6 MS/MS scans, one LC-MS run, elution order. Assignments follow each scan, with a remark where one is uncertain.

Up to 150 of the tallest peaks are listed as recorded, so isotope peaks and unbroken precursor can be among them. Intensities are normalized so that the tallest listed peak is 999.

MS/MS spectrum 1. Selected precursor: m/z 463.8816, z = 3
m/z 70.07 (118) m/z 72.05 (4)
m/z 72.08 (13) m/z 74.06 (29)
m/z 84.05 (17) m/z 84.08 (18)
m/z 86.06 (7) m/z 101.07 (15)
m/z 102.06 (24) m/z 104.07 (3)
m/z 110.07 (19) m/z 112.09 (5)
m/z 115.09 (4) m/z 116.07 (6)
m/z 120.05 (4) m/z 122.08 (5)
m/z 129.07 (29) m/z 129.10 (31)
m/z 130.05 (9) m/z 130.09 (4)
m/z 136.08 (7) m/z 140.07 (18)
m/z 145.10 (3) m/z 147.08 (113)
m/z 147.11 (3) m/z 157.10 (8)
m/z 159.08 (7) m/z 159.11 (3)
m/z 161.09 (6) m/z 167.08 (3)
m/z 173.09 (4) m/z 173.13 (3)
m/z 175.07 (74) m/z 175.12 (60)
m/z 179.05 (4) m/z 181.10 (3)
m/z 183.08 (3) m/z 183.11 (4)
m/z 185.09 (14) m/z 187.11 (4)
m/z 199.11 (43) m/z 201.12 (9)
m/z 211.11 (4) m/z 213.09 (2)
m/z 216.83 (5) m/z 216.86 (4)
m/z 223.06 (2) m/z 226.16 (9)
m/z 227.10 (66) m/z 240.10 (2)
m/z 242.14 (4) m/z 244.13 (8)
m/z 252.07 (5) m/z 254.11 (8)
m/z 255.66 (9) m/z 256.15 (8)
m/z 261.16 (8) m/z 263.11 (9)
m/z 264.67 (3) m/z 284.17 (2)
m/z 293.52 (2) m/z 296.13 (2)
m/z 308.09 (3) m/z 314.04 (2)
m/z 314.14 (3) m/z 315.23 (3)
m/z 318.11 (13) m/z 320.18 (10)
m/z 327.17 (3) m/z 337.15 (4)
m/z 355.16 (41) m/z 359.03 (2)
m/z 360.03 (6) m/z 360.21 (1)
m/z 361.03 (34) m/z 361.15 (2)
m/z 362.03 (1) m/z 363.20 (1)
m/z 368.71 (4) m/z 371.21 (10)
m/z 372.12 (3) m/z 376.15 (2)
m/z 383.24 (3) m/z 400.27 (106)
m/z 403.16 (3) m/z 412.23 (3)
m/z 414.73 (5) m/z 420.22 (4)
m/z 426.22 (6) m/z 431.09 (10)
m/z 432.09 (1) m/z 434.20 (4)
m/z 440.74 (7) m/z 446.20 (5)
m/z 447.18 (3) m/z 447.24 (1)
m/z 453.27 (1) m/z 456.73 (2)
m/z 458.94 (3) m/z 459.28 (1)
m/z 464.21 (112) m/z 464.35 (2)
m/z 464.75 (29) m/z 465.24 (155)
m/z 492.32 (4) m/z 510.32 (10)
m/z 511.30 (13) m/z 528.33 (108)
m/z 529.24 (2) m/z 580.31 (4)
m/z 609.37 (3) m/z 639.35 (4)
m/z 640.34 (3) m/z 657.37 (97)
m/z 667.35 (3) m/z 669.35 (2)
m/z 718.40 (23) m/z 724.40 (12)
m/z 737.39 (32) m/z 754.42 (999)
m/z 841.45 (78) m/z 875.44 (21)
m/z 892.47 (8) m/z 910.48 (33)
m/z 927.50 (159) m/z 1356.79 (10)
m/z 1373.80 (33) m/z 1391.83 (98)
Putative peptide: no peptide assigned

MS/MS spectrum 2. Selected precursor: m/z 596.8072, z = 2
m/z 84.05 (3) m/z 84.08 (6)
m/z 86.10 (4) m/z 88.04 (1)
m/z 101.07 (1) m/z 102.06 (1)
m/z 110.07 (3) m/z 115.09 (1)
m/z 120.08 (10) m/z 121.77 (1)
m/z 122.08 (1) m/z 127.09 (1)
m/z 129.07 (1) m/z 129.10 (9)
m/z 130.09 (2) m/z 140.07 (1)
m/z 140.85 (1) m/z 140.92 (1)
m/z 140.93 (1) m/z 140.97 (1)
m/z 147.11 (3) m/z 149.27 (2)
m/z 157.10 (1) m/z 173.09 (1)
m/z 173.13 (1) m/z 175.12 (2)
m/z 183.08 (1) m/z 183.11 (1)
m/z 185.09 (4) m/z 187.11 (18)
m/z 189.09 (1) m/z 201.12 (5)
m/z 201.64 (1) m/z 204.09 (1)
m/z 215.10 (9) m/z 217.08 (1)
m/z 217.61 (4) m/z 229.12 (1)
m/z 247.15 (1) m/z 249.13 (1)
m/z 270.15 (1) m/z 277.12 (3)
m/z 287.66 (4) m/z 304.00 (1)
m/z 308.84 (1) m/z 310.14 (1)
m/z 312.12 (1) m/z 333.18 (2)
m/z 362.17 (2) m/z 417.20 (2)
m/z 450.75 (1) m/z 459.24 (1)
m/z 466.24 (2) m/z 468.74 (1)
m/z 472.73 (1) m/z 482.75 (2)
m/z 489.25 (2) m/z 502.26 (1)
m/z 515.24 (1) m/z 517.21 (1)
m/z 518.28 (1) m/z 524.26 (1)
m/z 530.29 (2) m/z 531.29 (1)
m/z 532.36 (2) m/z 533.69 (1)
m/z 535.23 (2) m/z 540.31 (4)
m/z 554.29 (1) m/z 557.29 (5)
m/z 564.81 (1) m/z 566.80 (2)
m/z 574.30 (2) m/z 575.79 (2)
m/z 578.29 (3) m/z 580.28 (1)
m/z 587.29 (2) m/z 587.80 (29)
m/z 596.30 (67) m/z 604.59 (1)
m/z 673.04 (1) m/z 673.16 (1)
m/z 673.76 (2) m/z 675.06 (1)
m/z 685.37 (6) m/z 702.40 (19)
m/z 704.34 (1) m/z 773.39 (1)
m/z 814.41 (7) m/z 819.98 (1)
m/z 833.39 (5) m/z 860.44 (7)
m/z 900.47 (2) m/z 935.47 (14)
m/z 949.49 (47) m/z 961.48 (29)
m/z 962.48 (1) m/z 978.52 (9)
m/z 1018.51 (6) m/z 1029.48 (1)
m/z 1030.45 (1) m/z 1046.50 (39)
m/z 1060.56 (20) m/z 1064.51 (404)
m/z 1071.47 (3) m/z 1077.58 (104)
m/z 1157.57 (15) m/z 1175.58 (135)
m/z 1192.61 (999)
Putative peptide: DVFEGRRGEK, probable
Precursor mass error: +0.2 ppm | Species: Homo sapiens | Order not fixed by the main ion series: G5-R6
Labelled peaks: E-H2O immonium at 84.05 | K-NH3 immonium at 84.08 | a(1) at 88.04 | E immonium at 102.06 | F immonium at 120.08 | y(1)-H2O at 129.10 | y(1)-NH3 at 130.09 | y(1) at 147.11 | a(2) at 187.11 | b(2) at 215.10 | y(3) at 333.18 | b(3) at 362.17 | b(8)^2+ at 459.24 | b(9)-NH3^2+ at 515.24 | y(9)-H2O^2+ at 530.29 | parent-H2O^2+ at 587.80 | y(6)-NH3 at 685.37 | y(6) at 702.40 | b(6) at 704.34 | y(7)-NH3 at 814.41 | b(7) at 860.44 | y(8)-NH3 at 961.48 | y(8)-NH3 isotope at 962.48 | y(8) at 978.52 | a(9) at 1018.51 | b(9)-NH3 at 1029.48 | b(9) at 1046.50 | y(9)-NH3 at 1060.56 | y(9) at 1077.58 | parent at 1192.61

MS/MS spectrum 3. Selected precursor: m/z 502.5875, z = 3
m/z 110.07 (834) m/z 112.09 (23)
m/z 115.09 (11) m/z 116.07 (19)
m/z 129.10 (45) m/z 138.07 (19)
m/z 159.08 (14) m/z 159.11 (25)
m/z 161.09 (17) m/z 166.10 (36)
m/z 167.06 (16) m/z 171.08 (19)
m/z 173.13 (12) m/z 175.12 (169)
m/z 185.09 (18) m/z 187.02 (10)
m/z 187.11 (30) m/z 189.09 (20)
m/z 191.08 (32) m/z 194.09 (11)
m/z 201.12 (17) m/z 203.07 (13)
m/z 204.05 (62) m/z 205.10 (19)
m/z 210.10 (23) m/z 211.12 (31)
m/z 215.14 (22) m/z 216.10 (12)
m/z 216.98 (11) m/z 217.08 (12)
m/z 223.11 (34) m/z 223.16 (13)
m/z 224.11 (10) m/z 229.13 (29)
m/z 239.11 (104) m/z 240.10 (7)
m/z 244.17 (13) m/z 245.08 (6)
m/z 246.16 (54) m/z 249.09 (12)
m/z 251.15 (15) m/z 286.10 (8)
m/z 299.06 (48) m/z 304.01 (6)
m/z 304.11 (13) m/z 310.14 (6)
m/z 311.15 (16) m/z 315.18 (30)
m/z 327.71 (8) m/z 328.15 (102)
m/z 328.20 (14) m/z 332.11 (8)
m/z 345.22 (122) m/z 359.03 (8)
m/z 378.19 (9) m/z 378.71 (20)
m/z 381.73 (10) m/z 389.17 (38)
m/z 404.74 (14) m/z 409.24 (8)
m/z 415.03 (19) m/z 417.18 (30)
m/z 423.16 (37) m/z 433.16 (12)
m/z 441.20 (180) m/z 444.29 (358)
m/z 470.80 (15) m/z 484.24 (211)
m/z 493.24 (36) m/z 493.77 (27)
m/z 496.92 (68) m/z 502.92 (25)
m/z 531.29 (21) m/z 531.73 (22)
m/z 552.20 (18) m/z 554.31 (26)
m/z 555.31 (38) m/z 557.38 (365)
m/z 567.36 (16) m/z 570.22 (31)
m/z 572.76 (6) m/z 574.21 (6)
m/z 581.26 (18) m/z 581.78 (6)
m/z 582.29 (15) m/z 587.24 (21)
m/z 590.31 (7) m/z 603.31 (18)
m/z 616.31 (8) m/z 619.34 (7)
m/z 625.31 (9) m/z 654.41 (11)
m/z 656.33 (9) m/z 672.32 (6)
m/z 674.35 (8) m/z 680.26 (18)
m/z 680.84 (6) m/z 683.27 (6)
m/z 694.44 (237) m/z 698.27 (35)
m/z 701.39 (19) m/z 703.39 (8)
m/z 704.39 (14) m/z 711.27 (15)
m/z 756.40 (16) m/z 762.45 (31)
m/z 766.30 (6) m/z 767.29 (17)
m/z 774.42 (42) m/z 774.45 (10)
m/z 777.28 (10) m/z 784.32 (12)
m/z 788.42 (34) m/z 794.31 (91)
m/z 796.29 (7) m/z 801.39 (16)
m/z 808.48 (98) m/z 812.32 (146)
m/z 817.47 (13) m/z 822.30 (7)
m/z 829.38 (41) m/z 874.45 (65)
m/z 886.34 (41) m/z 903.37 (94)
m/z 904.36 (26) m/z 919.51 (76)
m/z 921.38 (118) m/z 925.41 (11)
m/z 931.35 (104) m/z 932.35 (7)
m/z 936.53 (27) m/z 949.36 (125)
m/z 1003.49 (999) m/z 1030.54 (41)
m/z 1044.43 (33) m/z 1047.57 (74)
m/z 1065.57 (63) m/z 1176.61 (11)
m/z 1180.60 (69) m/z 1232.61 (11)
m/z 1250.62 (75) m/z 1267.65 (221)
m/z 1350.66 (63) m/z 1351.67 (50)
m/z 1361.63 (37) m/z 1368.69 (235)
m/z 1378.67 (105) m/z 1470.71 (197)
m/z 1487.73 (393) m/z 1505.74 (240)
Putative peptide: unassigned

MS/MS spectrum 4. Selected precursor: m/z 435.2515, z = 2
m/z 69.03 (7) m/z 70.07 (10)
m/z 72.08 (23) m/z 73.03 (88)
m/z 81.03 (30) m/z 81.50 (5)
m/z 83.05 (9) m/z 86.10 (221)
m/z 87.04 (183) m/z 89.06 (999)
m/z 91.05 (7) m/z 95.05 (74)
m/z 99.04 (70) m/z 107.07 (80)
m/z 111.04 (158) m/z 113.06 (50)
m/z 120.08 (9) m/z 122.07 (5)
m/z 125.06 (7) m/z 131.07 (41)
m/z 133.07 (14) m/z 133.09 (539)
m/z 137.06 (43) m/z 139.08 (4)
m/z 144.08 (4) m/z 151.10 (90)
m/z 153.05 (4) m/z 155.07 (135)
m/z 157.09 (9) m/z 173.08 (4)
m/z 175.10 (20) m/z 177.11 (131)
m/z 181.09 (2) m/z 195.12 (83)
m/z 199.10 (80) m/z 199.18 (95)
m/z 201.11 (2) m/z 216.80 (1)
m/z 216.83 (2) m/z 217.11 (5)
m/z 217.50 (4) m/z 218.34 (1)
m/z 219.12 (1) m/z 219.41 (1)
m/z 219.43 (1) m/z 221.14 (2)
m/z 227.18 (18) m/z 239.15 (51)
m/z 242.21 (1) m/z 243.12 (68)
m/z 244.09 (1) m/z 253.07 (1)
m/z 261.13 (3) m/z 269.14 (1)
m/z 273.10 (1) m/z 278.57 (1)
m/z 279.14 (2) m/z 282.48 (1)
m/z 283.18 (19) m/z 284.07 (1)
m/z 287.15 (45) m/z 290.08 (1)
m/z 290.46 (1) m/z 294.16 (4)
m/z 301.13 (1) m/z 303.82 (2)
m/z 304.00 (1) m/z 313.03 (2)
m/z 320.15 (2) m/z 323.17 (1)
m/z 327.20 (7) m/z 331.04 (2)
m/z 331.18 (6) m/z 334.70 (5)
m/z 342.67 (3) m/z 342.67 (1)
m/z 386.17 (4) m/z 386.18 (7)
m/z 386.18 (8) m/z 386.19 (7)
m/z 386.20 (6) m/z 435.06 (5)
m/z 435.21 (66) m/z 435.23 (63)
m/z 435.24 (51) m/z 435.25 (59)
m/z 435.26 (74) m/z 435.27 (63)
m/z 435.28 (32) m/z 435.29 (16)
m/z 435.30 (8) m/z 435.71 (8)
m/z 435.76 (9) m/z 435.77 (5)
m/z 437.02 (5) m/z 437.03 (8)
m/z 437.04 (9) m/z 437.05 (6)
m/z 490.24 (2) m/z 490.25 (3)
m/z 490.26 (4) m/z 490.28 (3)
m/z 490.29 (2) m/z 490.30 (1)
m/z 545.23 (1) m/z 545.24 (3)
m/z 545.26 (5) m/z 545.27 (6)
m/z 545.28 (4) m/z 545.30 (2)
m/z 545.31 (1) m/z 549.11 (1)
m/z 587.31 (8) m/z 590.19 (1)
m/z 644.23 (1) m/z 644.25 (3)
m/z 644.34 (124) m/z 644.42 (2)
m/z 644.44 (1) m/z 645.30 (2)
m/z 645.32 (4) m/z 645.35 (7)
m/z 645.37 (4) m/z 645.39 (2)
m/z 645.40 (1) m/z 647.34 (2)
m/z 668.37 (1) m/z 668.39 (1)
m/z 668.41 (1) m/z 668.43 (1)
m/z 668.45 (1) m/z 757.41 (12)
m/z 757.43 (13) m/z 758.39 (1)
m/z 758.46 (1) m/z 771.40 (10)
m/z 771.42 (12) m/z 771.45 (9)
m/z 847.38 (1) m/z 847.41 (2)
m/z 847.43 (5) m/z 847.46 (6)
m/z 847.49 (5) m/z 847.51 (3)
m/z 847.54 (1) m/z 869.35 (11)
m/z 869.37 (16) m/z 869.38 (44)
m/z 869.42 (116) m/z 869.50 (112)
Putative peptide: no confident match

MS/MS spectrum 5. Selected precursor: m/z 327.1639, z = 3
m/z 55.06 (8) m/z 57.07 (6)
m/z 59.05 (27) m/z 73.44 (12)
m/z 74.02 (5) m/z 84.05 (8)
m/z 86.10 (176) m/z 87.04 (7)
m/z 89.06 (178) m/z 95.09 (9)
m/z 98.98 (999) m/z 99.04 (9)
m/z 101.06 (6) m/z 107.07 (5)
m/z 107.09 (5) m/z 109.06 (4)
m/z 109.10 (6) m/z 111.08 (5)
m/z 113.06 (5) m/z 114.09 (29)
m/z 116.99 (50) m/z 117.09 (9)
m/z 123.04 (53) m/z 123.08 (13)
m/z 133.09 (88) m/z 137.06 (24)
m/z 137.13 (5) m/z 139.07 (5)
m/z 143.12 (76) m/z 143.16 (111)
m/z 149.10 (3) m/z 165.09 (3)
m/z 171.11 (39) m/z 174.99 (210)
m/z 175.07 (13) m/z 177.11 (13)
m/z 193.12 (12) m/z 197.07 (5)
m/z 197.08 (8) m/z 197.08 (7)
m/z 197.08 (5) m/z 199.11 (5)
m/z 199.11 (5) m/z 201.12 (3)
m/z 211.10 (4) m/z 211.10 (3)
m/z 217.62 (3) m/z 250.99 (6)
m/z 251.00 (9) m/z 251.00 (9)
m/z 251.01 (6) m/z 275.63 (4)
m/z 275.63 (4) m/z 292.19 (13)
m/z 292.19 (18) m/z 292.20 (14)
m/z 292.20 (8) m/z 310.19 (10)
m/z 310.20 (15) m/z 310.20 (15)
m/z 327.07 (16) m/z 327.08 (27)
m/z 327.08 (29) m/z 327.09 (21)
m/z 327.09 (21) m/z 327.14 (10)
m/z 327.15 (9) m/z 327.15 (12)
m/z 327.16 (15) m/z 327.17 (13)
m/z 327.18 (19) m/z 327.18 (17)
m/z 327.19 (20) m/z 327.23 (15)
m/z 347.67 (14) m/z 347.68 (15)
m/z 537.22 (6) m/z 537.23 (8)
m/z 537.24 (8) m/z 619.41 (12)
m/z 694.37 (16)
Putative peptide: unassigned

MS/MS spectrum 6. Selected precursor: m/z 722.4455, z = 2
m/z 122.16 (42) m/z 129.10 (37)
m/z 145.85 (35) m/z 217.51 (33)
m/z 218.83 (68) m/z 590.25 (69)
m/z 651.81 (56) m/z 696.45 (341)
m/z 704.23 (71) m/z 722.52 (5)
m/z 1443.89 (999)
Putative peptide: unknown

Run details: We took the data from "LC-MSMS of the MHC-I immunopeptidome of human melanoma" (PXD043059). Species of origin: Homo sapiens. Sample details: extract: MHC class I immunoprecipitated peptides. Digestion protocol: none (no protease). Spectrometer: orbitrap.